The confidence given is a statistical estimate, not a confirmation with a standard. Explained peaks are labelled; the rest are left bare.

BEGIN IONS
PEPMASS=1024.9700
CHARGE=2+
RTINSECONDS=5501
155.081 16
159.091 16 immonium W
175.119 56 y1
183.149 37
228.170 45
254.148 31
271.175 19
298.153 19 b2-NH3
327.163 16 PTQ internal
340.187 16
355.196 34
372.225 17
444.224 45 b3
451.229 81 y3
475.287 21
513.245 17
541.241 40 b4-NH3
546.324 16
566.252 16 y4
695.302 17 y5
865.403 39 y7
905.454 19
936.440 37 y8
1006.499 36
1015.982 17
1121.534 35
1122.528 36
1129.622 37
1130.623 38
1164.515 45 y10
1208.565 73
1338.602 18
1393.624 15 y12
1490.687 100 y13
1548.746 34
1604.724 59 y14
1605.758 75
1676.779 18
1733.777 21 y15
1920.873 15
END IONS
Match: KWENPTQNNAGLEDFER via the M+1 peak (confidence 90%)
Matched intensity: 46%
Order taken from the database: K1-W2, T6-Q7, G11-L12, F15-E16

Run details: Organism of origin: Homo sapiens. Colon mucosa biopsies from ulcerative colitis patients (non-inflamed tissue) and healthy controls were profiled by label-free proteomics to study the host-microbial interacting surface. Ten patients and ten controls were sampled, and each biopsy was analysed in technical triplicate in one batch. Experimental condition: material: colon mucosa biopsy (sigmoid); clinical group: healthy control; method: nanoLC C18, Q Exactive Plus, positive DDA, label-free. Cleavage enzyme: trypsin. Peptides were fragmented with HCD.